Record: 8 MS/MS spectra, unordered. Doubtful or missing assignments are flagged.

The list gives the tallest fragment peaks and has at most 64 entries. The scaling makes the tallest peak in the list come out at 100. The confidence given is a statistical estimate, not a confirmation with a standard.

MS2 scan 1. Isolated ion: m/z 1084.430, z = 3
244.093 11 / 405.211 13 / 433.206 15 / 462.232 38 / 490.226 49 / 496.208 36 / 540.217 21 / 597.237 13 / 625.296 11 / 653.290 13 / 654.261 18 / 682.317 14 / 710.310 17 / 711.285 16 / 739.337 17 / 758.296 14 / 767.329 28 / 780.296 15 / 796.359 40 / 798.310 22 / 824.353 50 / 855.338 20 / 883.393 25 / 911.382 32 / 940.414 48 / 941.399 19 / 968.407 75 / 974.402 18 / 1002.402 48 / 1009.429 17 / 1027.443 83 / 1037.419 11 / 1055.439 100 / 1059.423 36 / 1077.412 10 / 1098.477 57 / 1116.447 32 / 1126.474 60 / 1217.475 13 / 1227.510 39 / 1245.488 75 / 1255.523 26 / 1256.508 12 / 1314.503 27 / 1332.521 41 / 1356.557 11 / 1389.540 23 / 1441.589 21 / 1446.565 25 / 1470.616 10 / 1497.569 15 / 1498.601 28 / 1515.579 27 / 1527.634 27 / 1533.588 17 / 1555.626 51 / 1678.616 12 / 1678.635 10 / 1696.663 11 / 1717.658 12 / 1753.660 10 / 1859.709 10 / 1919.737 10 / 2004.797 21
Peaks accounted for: 244.09 -> int(GGE) | 405.21 -> y5 | 462.23 -> y6 | 540.22 -> b7 | 597.24 -> b8 | 625.30 -> y7 | 654.26 -> b9 | 682.32 -> y8 | 711.29 -> b10 | 739.34 -> y9 | 758.30 -> b20-H2O^2+ | 780.30 -> b11-H2O | 796.36 -> y10 | 798.31 -> b11 | 855.34 -> b12 | 883.39 -> y11 | 940.41 -> y12 | 1002.40 -> b13 | 1037.42 -> y13-H2O | 1055.44 -> y13 | 1059.42 -> b14 | 1116.45 -> b15 | 1126.47 -> y14 | 1245.49 -> b16 | 1255.52 -> y15 | 1314.50 -> b17-H2O | 1332.52 -> b17 | 1389.54 -> b18 | 1441.59 -> y17 | 1446.57 -> b19 | 1498.60 -> y18 | 1515.58 -> b20-H2O | 1533.59 -> b20 | 1555.63 -> y19 | 1678.64 -> b21-H2O | 1696.66 -> b21 | 1753.66 -> b22
Candidate sequences:
- GGSGGSHGGGSGFGGESGGSYGGGEEAS[Formyl]GSGGGYGGGSGK: doubtful, 30%
- GGSGGSHGGGSGFGGESGGSYGGGEEASGSGGGYGGGS[Formyl]GK: doubtful, 25%
- GGSGGSHGGGSGFGGESGGSYGGGEEASGS[Formyl]GGGYGGGSGK: doubtful, 25%

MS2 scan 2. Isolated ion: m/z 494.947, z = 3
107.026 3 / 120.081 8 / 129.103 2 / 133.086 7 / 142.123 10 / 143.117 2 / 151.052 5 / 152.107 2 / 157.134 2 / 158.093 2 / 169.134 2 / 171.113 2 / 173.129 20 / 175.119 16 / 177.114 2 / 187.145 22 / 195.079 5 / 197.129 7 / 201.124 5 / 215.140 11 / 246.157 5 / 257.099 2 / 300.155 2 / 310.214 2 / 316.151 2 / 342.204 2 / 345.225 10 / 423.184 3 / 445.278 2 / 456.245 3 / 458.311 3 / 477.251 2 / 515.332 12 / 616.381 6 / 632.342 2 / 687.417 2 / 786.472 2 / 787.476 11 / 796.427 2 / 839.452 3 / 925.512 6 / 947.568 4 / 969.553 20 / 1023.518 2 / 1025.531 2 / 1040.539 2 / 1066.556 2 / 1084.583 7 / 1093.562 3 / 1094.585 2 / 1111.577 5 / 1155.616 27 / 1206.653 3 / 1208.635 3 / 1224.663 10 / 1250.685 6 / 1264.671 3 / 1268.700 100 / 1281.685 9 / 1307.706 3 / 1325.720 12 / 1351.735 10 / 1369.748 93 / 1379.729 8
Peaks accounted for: 120.08 -> Imm-F | 143.12 -> int(GI-CO) | 158.09 -> y1-NH3 | 171.11 -> int(GI) | 175.12 -> y1 | 187.15 -> a2 | 197.13 -> b2-H2O | 215.14 -> b2 | 246.16 -> y2 | 310.21 -> b3-H2O | 345.23 -> y3 | 423.18 -> int(TLAD[Cation:Na]) | 458.31 -> y4 | 515.33 -> y5 | 616.38 -> y6 | 687.42 -> y7 | 796.43 -> b7 | 947.57 -> y9 | 1025.53 -> b10 | 1084.58 -> y10 | 1155.62 -> y11 | 1250.69 -> y12-H2O | 1268.70 -> y12 | 1351.74 -> y13-H2O | 1369.75 -> y13
Candidate sequences:
- ITLADLFATGIVAR with a sodium ion in place of a proton (+21.982 Da); the site is not settled: fairly confident, 90%

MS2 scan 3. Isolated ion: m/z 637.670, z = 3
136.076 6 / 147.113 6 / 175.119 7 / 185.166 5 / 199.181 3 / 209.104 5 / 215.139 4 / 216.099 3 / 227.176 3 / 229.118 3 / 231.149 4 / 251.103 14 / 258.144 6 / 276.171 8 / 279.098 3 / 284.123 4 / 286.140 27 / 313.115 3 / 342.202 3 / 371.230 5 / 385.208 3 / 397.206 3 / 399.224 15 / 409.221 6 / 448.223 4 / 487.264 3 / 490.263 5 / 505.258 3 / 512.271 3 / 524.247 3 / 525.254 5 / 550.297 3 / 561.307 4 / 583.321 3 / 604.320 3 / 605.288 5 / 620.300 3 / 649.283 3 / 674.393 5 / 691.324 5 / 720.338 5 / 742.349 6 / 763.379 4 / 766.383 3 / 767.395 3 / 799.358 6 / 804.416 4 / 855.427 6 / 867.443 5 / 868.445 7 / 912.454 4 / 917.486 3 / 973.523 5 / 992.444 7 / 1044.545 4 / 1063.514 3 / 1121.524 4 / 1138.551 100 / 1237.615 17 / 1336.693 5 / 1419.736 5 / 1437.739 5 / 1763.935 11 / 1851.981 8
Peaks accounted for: 147.11 -> y1 | 199.18 -> int(II-CO) | 216.10 -> b4-NH3^2+ | 227.18 -> int(II) | 229.12 -> int(DI) | 258.14 -> y2-NH3 | 276.17 -> b2 | 286.14 -> int(GDI) | 342.20 -> int(DII) | 399.22 -> int(GDII) | 448.22 -> b4 | 490.26 -> y5 | 561.31 -> b5 | 605.29 -> y6 | 674.39 -> b6 | 799.36 -> y7 | 912.45 -> y8 | 1121.52 -> y10-NH3 | 1138.55 -> y10 | 1237.62 -> y11 | 1763.94 -> y16
Candidate sequences:
- FKGDIIVPELH[Carbamidomethyl]DASGQK: doubtful, 35%
- FKGDIIVPE[Carbamidomethyl]LHDASGQK: doubtful, 35%

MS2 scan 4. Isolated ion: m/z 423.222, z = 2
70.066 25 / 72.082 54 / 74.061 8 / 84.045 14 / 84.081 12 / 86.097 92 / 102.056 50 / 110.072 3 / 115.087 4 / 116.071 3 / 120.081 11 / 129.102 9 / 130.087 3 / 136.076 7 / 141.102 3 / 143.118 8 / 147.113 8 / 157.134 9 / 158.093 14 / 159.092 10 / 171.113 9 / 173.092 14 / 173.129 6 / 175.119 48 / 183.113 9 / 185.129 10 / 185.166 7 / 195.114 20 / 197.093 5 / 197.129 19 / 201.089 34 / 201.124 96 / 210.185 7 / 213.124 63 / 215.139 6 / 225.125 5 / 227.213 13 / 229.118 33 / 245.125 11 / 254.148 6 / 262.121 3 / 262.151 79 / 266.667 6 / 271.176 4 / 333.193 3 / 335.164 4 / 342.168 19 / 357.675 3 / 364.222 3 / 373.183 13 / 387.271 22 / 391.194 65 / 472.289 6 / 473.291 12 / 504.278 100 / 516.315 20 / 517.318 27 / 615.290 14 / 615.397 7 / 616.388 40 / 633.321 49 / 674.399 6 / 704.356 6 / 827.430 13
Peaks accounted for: 84.05 -> Imm-E-H2O | 86.10 -> Imm-L/I | 102.06 -> Imm-E | 158.09 -> y1-NH3 | 173.09 -> int(AE-CO) | 175.12 -> y1 | 185.13 -> a2 | 195.11 -> b2-H2O | 201.09 -> int(AE) | 213.12 -> b2 | 245.13 -> y2-NH3 | 262.15 -> y2 | 342.17 -> b3 | 373.18 -> y3-H2O | 391.19 -> y3 | 504.28 -> y4 | 633.32 -> y5 | 704.36 -> y6
Candidate sequences:
- [Formyl]-LAELESR: fairly confident, 90%
Matched intensity: 54%
Bonds covered: 6 of 6

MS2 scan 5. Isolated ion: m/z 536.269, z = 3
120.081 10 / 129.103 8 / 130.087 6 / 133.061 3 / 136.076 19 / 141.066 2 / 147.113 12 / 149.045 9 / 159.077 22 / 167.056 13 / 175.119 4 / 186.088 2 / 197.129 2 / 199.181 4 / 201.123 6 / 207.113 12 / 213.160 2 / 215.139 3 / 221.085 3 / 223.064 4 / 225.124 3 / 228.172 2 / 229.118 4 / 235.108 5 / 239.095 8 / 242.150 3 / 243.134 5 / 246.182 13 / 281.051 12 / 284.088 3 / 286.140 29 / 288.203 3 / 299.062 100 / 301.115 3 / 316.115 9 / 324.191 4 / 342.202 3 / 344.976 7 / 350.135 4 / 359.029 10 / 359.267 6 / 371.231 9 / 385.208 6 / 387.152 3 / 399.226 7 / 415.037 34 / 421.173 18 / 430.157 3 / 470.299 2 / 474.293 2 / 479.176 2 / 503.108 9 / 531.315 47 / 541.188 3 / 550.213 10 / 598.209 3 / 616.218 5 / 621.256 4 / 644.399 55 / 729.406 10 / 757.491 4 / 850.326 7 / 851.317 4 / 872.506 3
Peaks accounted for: 129.10 -> y1-H2O | 130.09 -> y1-NH3 | 136.08 -> Imm-Y | 147.11 -> y1 | 207.11 -> a2 | 228.17 -> y2-H2O | 235.11 -> b2 | 246.18 -> y2 | 286.14 -> int(LGD) | 301.12 -> int(AND) | 342.20 -> int(DLL) | 359.27 -> y3 | 385.21 -> int(GDIV) | 387.15 -> int(E[Carbamidomethyl]EA) | 399.23 -> int(DLLG) | 421.17 -> b3 | 430.16 -> int(EAND) | 474.29 -> y4 | 479.18 -> int(YE[Carbamidomethyl]E) | 531.32 -> y5 | 550.21 -> b4 | 621.26 -> b5 | 644.40 -> y6 | 757.49 -> y7 | 850.33 -> b7 | 872.51 -> y8
Candidate sequences:
- AYE[Carbamidomethyl]EANDLLGDIVK: leaning, 70%

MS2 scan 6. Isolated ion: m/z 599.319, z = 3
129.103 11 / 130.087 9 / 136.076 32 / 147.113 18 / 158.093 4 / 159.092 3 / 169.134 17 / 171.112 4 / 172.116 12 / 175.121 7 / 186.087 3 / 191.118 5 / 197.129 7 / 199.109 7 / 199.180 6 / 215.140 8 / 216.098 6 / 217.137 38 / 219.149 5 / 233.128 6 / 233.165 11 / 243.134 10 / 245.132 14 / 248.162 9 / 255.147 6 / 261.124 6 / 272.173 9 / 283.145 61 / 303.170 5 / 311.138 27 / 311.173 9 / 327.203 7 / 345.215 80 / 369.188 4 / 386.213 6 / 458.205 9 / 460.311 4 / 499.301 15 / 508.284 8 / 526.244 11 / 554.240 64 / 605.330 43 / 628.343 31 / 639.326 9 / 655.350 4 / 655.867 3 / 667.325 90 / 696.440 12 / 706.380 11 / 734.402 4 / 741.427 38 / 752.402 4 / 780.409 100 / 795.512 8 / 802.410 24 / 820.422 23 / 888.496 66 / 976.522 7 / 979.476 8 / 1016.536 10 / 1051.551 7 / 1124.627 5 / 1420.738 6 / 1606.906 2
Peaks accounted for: 129.10 -> y1-H2O | 130.09 -> y1-NH3 | 136.08 -> Imm-Y | 147.11 -> y1 | 169.13 -> int(PV-CO) | 171.11 -> a2 | 197.13 -> int(PV) | 199.11 -> b2 | 216.10 -> int(NT) | 233.13 -> int(PY-CO) | 248.16 -> y2 | 261.12 -> int(PY) | 303.17 -> y5^2+ | 311.17 -> int(PVN) | 327.20 -> y3-H2O | 345.22 -> y3 | 508.28 -> y4 | 526.24 -> a5 | 554.24 -> b5 | 605.33 -> y5 | 639.33 -> a6 | 667.33 -> b6 | 706.38 -> y6 | 780.41 -> b7 | 802.41 -> y7-H2O | 820.42 -> y7 | 976.52 -> b9 | 1016.54 -> y9
Candidate sequences:
- [Formyl]-IGSMHLLPVNTPYPTK: fairly confident, 85%
Matched intensity: 58%
Bonds covered: 11 of 15

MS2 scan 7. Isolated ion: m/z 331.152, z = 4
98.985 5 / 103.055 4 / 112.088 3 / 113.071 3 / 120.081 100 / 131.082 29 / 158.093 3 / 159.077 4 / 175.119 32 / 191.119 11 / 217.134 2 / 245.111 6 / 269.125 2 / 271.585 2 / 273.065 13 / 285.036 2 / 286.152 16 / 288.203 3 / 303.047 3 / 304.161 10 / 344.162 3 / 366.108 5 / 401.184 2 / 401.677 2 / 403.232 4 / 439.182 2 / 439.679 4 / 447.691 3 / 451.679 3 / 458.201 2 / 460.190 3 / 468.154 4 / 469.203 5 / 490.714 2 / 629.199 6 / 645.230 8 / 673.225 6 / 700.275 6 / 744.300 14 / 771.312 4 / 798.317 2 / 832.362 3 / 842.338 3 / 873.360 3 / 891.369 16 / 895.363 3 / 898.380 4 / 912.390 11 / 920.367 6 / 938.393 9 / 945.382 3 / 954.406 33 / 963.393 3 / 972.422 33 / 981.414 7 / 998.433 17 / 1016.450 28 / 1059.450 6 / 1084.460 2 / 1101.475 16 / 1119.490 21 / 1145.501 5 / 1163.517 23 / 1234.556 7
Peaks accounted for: no ion series assigned
Candidate sequences: no confident match

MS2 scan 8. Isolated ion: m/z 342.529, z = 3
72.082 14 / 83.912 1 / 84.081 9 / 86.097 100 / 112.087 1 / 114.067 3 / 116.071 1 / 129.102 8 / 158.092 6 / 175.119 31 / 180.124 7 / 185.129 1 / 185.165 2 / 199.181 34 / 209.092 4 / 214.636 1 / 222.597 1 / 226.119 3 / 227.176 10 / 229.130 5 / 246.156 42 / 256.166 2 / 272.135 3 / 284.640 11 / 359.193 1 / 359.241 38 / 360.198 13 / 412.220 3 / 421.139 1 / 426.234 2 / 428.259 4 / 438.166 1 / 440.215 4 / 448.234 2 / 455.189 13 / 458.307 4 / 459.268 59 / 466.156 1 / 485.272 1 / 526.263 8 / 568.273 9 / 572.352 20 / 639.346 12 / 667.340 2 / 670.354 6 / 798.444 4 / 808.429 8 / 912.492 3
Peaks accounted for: 72.08 -> Imm-V | 84.08 -> Imm-K-NH3 | 86.10 -> Imm-L/I | 112.09 -> Imm-R-NH3 | 158.09 -> y1-NH3 | 175.12 -> y1 | 180.12 -> y3^2+ | 185.13 -> int(LA) | 226.12 -> int(KD[Dehydrated]) | 229.13 -> y2-NH3 | 246.16 -> y2 | 284.64 -> b5^2+ | 359.24 -> y3 | 426.23 -> b8^2+ | 440.22 -> int(KD[Dehydrated]DV) | 448.23 -> y8-NH3^2+ | 455.19 -> int(NKD[Dehydrated]D) | 458.31 -> y4 | 568.27 -> b5 | 639.35 -> a6 | 667.34 -> b6 | 670.35 -> y6 | 798.44 -> y7 | 912.49 -> y8
Candidate sequences:
- LNKD[Dehydrated]DVLAR: tentative, 45%
- LNKDD[Dehydrated]VLAR: tentative, 45%

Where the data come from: Species sampled: Sordaria macrospora. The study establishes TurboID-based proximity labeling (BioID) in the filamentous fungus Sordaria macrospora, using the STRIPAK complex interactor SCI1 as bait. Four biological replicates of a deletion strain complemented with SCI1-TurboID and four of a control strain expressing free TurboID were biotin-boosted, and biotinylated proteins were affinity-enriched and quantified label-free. Mycelium ground in liquid nitrogen, lysed, SDS-denatured; biotinylated proteins enriched on Strep-Tactin Sepharose, short SDS-PAGE, in-gel trypsin digest, C18 StageTips; nanoLC C18 50 cm, Q Exactive HF, HCD, label-free quantification (MaxQuant). Digestion enzyme: trypsin. Instrument used: Q Exactive HF. Note that fragments of known charge are reported as if singly charged.